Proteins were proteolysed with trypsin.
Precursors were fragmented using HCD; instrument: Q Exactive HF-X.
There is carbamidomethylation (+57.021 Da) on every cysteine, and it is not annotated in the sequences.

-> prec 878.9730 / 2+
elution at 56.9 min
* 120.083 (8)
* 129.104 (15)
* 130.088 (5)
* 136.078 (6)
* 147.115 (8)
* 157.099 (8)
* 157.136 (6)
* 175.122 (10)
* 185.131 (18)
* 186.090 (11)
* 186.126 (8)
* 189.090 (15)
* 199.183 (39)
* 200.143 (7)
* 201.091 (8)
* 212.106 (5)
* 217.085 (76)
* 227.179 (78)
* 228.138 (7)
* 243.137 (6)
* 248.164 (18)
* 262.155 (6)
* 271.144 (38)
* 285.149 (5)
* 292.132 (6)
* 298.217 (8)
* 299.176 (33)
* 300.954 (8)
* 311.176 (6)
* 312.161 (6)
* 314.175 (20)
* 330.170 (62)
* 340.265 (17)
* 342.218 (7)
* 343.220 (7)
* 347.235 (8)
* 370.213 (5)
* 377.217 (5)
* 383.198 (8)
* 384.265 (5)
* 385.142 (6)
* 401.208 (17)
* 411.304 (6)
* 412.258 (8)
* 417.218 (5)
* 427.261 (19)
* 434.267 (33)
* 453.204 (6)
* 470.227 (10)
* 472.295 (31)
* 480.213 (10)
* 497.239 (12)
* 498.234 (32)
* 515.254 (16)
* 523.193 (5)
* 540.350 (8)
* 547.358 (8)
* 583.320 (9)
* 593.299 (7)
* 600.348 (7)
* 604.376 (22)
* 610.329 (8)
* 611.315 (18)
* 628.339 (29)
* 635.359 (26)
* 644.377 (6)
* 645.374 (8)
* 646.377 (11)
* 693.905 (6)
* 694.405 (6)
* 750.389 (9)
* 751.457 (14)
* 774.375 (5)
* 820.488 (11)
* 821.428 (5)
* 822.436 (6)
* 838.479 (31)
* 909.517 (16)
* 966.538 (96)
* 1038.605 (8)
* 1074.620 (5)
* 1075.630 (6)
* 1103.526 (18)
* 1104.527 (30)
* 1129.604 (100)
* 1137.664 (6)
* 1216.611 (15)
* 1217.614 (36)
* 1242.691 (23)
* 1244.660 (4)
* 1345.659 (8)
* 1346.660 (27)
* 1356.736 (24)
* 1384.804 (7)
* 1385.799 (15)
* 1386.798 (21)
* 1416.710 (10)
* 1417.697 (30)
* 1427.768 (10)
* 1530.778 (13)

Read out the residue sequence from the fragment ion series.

The precursor's neutral mass is 1755.931 Da, given m/z 878.9730 and charge 2+.

The y series is read from the C-terminus and starts from water plus a proton (19.018):
y1 147.115: +128.097 = K
y2 248.164: +101.049 = T
y3 347.235: +99.071 = V
y4 434.267: +87.032 = S
y5 547.358: +113.091 = L/I
y6 604.376: +57.018 = G
y8 838.479: +234.103 = possibly A + Y, or F + S, or H + P
y9 909.517: +71.038 = A
y10 966.538: +57.021 = G
y11 1129.604: +163.066 = Y
y12 1242.691: +113.087 = L/I
y13 1356.736: +114.045 = N
y14 1427.768: +71.032 = A
Between the last y ion and the whole peptide (MH+): 329.17 = a gap (residues unknown)

b series, N-terminal residue first, counted from a proton (1.007):
b2 217.085: +216.078 = possibly D + T, or E + S
b3 330.170: +113.085 = L/I
b4 401.208: +71.038 = A
b5 515.254: +114.046 = N
b6 628.339: +113.085 = L/I

Reading, N- to C-terminus: <216.078>LANLYGA<234.103>GLSVTK (unresolved stretches are given as masses). Mass does not tell L from I, so L stands for either.

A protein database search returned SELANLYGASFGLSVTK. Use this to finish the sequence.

SE accounts for the 216.078 gap (calc. 216.075).
SF accounts for the 234.103 gap (calc. 234.100).
Total: 1755.904 Da calculated, 1755.931 Da from the precursor.

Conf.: confident, 99%
Fragment matches:
m/z 1129.604: y11+
m/z 966.538: y10+
m/z 217.085: b2+
m/z 330.170: b3+
m/z 299.176: int LAN
m/z 434.267: y4+
m/z 838.479: y8+
m/z 628.339: b6+
m/z 1356.736: y13+
m/z 1242.691: y12+
m/z 604.376: y6+
m/z 314.175: int ELA
m/z 611.315: b6-NH3+
m/z 248.164: y2+
m/z 185.131: int LA
m/z 401.208: b4+
m/z 515.254: b5+
m/z 909.517: y9+
m/z 129.104: y1-H2O+
m/z 189.090: a2+
m/z 497.239: b5-H2O+
m/z 186.090: int AN
m/z 1427.768: y14+
m/z 147.115: y1+
m/z 610.329: b6-H2O+
m/z 120.083: imm F
m/z 383.198: b4-H2O+
m/z 547.358: y5+
m/z 347.235: y3+
m/z 200.143: int NL-CO
m/z 228.138: int NL
m/z 600.348: a6+
m/z 243.137: int EL
m/z 136.078: imm Y
m/z 312.161: b3-H2O+
m/z 157.136: int LA-CO
m/z 292.132: int YGA
m/z 774.375: b7-NH3+
m/z 130.088: y1-NH3+